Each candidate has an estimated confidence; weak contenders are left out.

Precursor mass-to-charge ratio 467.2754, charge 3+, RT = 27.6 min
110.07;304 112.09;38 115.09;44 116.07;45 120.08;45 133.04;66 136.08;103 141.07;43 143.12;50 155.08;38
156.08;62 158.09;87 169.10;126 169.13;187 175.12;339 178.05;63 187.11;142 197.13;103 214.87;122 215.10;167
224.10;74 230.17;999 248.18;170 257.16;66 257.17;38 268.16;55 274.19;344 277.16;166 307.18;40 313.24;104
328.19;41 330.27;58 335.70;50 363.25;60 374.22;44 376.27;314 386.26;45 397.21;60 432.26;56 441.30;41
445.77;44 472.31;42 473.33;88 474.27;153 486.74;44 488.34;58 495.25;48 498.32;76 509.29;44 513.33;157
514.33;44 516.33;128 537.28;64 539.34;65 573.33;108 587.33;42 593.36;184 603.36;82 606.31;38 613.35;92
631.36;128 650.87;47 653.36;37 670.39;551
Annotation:
* 175.12 = y1 +R
* 274.19 = y2 +V
* 474.27 = y4 +AE
* 573.33 = y5 +V
* 670.39 = y6 +P
* 335.70 = y6^2+
* 514.33 = y7^2+ +K[+229.1629]
* 593.36 = y9^2+ +GT
* 650.87 = y10^2+ +D
* 215.10 = b2 +VD
* 613.35 = b10^2+
* 158.09 = y1-NH3
* 257.16 = y2-NH3
* 653.36 = y6-NH3
* 187.11 = a2
* 268.16 = int. PVA
* 397.21 = int. PVAE
* 498.32 = int. GTK[+229.1629]-H2O
* 516.33 = int. GTK[+229.1629]
* 631.36 = int. DGTK[+229.1629]
* 112.09 = imm. R-NH3
* 230.17 = intact tag
Peptide call: VDGTK[+229.1629]PVAEVR - secure, 99%
Modifications: a TMT 6/10/11-plex tag on K5 | Molecular formula: C58[13C]4H107N16[15N]O19 | Theoretical neutral mass: 1398.8034 Da | Precursor mass error: +0.7 ppm | Explained intensity: 53% | Bonds covered: 8 of 10 | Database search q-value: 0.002 | Neutral mass: 1398.804 Da | Residues the ladder does not order: G3-T4, A8-E9

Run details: Digestion protease: trypsin.